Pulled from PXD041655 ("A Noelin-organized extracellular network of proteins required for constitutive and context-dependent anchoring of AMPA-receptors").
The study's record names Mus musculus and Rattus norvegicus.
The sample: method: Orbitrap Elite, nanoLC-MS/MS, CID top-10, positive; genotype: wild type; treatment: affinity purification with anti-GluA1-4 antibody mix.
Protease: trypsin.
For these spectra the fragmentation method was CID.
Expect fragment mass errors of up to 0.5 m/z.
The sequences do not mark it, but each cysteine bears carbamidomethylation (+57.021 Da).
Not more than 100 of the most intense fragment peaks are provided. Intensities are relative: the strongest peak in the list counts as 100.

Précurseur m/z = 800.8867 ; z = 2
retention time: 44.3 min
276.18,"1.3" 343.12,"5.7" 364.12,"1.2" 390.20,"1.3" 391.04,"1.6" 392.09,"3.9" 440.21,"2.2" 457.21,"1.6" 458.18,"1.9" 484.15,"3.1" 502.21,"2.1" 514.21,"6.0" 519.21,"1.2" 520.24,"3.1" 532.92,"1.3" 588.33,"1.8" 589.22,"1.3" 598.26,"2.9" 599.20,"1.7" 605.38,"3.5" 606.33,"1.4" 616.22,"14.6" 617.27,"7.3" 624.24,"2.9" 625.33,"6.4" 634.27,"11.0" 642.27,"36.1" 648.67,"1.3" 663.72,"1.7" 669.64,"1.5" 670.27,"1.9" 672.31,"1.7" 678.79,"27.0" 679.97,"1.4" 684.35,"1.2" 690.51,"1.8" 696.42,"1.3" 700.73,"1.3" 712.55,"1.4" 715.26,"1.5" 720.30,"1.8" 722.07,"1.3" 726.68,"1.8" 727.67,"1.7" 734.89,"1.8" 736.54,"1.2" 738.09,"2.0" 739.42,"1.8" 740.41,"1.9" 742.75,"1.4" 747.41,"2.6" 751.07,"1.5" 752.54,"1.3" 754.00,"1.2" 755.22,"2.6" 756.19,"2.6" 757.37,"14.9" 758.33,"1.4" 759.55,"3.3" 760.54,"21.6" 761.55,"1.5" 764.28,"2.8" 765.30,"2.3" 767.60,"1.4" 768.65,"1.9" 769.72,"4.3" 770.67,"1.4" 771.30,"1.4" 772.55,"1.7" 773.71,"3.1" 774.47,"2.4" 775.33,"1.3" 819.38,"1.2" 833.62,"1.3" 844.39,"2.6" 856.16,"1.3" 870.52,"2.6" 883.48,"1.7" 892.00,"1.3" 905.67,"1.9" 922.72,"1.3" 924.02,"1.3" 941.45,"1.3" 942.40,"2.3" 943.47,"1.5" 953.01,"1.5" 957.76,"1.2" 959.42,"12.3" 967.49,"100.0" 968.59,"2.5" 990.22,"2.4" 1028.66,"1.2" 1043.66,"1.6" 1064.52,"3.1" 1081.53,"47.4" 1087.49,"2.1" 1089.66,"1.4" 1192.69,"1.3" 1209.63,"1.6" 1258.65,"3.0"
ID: (fo)-TDFKNPIDQGNPAR - 75%; else T(fo)DFKNPIDQGNPAR - 15%
The site of the modification is ambiguous.
Peaks accounted for under the best match:
- 343.12: y3
- 514.21: y5
- 642.27: y6
- 757.37: y7
- 870.52: y8
- 967.49: y9
- 484.15: y9^2
- 1081.53: y10
- 605.38: y11^2
- 392.09: b3
- 520.24: b4
- 634.27: b5
- 844.39: b7
- 959.42: b8
- 1087.49: b9
- 1258.65: b11
- 440.21: y4-17
- 624.24: y6-18
- 625.33: y6-17
- 1064.52: y10-17
- 502.21: b4-18
- 616.22: b5-18
- 942.40: b8-17
- 678.79: y12^2 or b12^2
- 758.33: y7 isotope
- 943.47: b8-17 isotope
- 968.59: y9 isotope